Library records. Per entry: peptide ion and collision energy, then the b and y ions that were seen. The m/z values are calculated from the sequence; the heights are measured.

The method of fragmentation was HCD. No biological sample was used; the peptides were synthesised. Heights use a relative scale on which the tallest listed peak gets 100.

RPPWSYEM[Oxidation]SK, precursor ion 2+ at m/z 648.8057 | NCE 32
```
peak 147.113 37.0 = y1
peak 234.145 59.0 = y2
peak 254.161 14.0 = b2
peak 381.180 27.0 = y3
peak 394.198 2.0 = b6++
peak 458.719 16.0 = b7++
peak 510.223 6.0 = y4
peak 522.229 2.0 = y8++
peak 532.237 9.0 = b8++
peak 537.293 16.0 = b4
peak 570.755 8.0 = y9++
peak 624.325 24.0 = b5
peak 673.286 5.0 = y5
peak 760.318 8.0 = y6
peak 787.389 30.0 = b6
peak 916.431 100.0 = b7
peak 946.398 2.0 = y7
peak 1043.450 7.0 = y8
peak 1063.467 25.0 = b8
peak 1140.503 18.0 = y9
peak 1150.499 17.0 = b9
```

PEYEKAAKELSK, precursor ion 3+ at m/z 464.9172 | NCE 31
```
peak 147.113 42.8 = y1
peak 227.103 61.9 = b2
peak 234.145 33.3 = y2
peak 302.687 4.8 = y5++
peak 338.205 9.5 = y6++
peak 347.229 16.7 = y3
peak 359.674 11.9 = b6++
peak 373.724 19.0 = y7++
peak 390.166 16.7 = b3
peak 395.193 4.8 = b7++
peak 437.771 26.2 = y8++
peak 459.240 35.7 = b8++
peak 476.271 23.8 = y4
peak 502.293 14.3 = y9++
peak 519.209 14.3 = b4
peak 523.761 9.5 = b9++
peak 580.303 11.9 = b10++
peak 583.824 88.1 = y10++
peak 604.366 19.0 = y5
peak 623.819 11.9 = b11++
peak 647.304 4.8 = b5
peak 648.346 100.0 = y11++
peak 675.404 33.3 = y6
peak 746.441 35.7 = y7
peak 789.378 2.4 = b7
peak 874.536 14.3 = y8
peak 1003.578 4.8 = y9
```

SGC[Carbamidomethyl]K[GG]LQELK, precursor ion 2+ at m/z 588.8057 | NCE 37
```
peak 145.061 24.0 = b2
peak 147.113 100.0 = y1
peak 260.197 75.0 = y2
peak 305.091 29.0 = b3
peak 389.239 28.0 = y3
peak 516.779 3.0 = y7++
peak 517.298 47.0 = y4
peak 547.229 8.0 = b4
peak 630.382 49.0 = y5
peak 660.313 9.0 = b5
peak 788.372 3.0 = b6
peak 872.520 14.0 = y6
```

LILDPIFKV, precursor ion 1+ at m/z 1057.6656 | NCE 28
```
peak 227.175 9.0 = b2
peak 246.181 7.0 = y2
peak 340.259 2.0 = b3
peak 393.250 15.0 = y3
peak 455.286 16.0 = b4
peak 506.334 2.0 = y4
peak 552.339 16.0 = b5
peak 603.386 100.0 = y5
peak 665.423 24.0 = b6
peak 718.413 13.0 = y6
peak 812.492 23.0 = b7
peak 831.497 11.0 = y7
peak 940.587 9.0 = b8
```

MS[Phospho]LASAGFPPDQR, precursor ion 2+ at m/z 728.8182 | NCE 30
```
peak 175.119 4.0 = y1
peak 299.046 3.0 = b2
peak 303.178 21.0 = y2
peak 412.130 4.0 = b3
peak 444.222 3.0 = y8++
peak 483.167 5.0 = b4
peak 515.257 9.0 = y4
peak 612.310 100.0 = y5
peak 759.378 12.0 = y6
peak 816.400 47.0 = y7
peak 887.437 20.0 = y8
peak 974.469 37.0 = y9
peak 1045.506 17.0 = y10
peak 1158.590 3.0 = y11
```

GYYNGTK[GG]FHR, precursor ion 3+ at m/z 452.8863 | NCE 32
```
peak 175.119 100.0 = y1
peak 221.092 19.0 = b2
peak 312.178 45.0 = y2
peak 351.196 14.0 = y4++
peak 401.720 27.0 = y5++
peak 430.230 61.0 = y6++
peak 459.246 82.0 = y3
peak 487.252 70.0 = y7++
peak 568.783 39.0 = y8++
peak 701.384 46.0 = y4
peak 802.432 20.0 = y5
peak 859.453 70.0 = y6
peak 973.496 29.0 = y7
```

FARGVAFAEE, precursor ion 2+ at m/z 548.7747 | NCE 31
```
peak 148.060 74.0 = y1
peak 219.113 12.5 = b2
peak 277.103 18.8 = y2
peak 301.674 2.1 = b6++
peak 348.140 10.4 = y3
peak 375.214 12.5 = b3
peak 410.727 7.3 = b8++
peak 432.235 1.0 = b4
peak 475.248 3.1 = b9++
peak 495.209 3.1 = y4
peak 531.304 13.5 = b5
peak 602.341 39.6 = b6
peak 749.409 70.8 = b7
peak 820.446 100.0 = b8
peak 878.437 3.1 = y8
peak 949.489 51.0 = b9
```

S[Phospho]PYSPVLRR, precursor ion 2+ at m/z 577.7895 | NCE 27
```
peak 175.119 5.0 = y1
peak 320.716 4.0 = y5++
peak 364.232 8.0 = y6++
peak 428.122 1.0 = b3
peak 445.764 28.0 = y7++
peak 494.290 100.0 = y8++
peak 515.154 1.0 = b4
peak 640.425 7.0 = y5
peak 727.457 8.0 = y6
```

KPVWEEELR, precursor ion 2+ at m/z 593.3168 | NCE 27
```
peak 175.119 10.0 = y1
peak 226.155 21.0 = b2
peak 288.203 46.0 = y2
peak 325.223 20.0 = b3
peak 417.246 6.0 = y3
peak 431.209 2.0 = y6++
peak 480.743 1.0 = y7++
peak 511.303 9.0 = b4
peak 529.269 88.0 = y8++
peak 546.288 12.0 = y4
peak 640.345 5.0 = b5
peak 675.331 21.0 = y5
peak 769.388 4.0 = b6
peak 861.410 74.0 = y6
peak 898.430 26.0 = b7
peak 960.479 50.0 = y7
peak 1011.515 6.0 = b8
peak 1057.531 100.0 = y8
```

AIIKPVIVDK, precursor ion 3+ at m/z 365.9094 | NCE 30
```
peak 147.113 21.0 = y1
peak 185.128 13.0 = b2
peak 262.140 31.0 = y2
peak 298.213 2.0 = b3
peak 335.710 15.0 = y6++
peak 361.208 37.0 = y3
peak 399.758 10.0 = y7++
peak 456.300 1.0 = y8++
peak 474.292 25.0 = y4
peak 523.360 3.0 = b5
peak 573.361 6.0 = y5
peak 622.429 9.0 = b6
peak 670.413 100.0 = y6
peak 798.508 8.0 = y7
peak 911.592 1.0 = y8
```

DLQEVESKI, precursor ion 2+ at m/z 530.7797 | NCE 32
```
peak 132.102 36.8 = y1
peak 229.118 81.6 = b2
peak 260.197 23.7 = y2
peak 288.174 5.3 = y5++
peak 347.229 57.9 = y3
peak 357.177 42.1 = b3
peak 416.724 29.0 = y7++
peak 476.271 52.6 = y4
peak 486.219 36.8 = b4
peak 575.340 63.1 = y5
peak 585.288 10.5 = b5
peak 704.383 100.0 = y6
peak 714.330 5.3 = b6
peak 832.441 89.5 = y7
peak 929.457 7.9 = b8
```

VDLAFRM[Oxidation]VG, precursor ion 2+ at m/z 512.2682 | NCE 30
```
peak 175.108 23.0 = y2
peak 215.103 51.0 = b2
peak 322.143 3.0 = y3
peak 328.187 28.0 = b3
peak 348.679 3.0 = y6++
peak 399.224 8.0 = b4
peak 405.221 6.0 = y7++
peak 425.218 100.0 = b7++
peak 474.752 6.0 = b8++
peak 478.244 14.0 = y4
peak 625.313 71.0 = y5
peak 696.350 71.0 = y6
peak 702.393 4.0 = b6
peak 809.434 48.0 = y7
peak 849.429 45.0 = b7
peak 924.461 40.0 = y8
```

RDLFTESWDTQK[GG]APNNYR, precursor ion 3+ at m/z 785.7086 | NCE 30
```
peak 175.119 6.0 = y1
peak 332.164 4.0 = y5++
peak 338.182 5.0 = y2
peak 367.683 2.0 = y6++
peak 385.219 4.0 = b3
peak 425.209 5.0 = b7++
peak 452.225 6.0 = y3
peak 488.752 4.0 = y7++
peak 532.288 10.0 = b4
peak 566.268 6.0 = y4
peak 603.305 6.0 = y9++
peak 626.286 3.0 = b10++
peak 633.336 9.0 = b5
peak 663.321 100.0 = y5
peak 734.358 71.0 = y6
peak 762.378 25.0 = b6
peak 849.410 24.0 = b7
peak 976.496 33.0 = y7
peak 1035.489 12.0 = b8
peak 1104.554 10.0 = y8
peak 1150.516 30.0 = b9
peak 1205.602 7.0 = y9
peak 1251.564 9.0 = b10
peak 1320.629 5.0 = y10
peak 1379.623 13.0 = b11
```

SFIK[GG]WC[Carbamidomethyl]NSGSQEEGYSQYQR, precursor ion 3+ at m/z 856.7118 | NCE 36
```
peak 175.119 32.0 = y1
peak 235.108 52.0 = b2
peak 303.178 15.0 = y2
peak 348.192 7.0 = b3
peak 466.241 25.0 = y3
peak 590.330 6.0 = b4
peak 594.299 14.0 = y4
peak 681.331 57.0 = y5
peak 844.395 30.0 = y6
peak 901.416 100.0 = y7
peak 1030.459 53.0 = y8
peak 1159.501 43.0 = y9
peak 1287.560 13.0 = y10
peak 1374.592 7.0 = y11
```